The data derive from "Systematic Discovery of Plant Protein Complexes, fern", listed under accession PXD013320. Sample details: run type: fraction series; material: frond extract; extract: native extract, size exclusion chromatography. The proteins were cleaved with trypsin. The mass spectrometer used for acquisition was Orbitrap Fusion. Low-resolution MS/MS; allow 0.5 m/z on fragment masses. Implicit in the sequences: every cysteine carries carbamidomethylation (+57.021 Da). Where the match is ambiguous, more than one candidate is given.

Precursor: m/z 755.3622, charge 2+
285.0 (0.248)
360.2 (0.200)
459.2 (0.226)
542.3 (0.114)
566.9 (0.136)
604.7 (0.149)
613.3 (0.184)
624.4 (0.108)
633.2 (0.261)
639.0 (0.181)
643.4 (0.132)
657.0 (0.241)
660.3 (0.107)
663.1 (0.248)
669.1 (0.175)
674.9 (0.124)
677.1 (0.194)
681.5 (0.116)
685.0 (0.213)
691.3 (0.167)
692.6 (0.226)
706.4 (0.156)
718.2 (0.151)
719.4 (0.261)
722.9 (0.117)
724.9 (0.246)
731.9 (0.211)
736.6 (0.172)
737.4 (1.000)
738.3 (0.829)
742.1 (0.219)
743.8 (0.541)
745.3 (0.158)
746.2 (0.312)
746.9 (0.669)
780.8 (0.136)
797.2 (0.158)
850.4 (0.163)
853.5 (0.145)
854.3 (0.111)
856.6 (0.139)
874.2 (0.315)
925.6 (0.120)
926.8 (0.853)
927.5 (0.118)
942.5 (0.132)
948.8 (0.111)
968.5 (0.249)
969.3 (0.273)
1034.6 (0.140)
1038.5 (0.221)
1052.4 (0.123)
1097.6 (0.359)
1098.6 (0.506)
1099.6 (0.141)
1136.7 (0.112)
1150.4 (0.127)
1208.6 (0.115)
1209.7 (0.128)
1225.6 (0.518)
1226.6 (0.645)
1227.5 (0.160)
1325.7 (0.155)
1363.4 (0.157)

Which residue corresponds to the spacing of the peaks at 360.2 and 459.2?
Observed difference: 99.0. Matching residue: valine (V). Residue mass: 99.1.

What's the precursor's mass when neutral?
The calculation (m/z − 1.00728) × 2 returns 1508.710 Da.

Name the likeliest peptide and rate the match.
NAVQEDGSSYVNVK
Probability: 99%
Competing matches: nothing close

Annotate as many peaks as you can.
{"y11": 1225.6, "y10": 1097.6, "prec-H2O++": 746.2, "y9": 968.5, "b3": 285.0, "y4": 459.2, "y3": 360.2, "y11++": 613.3, "y6-H2O": 691.3, "y8": 853.5, "b11": 1150.4, "b5": 542.3}

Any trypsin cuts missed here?
Missed sites: 0.

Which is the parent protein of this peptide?
Glycosyltransferase (KP509_18G022700, A0A8T2SN74), residues 456 to 469.

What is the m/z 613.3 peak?
Peak at m/z 613.3, assigned y11++: the last 11 residues (QEDGSSYVNVK), charge 2+.

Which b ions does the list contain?
b3, b5 and b11.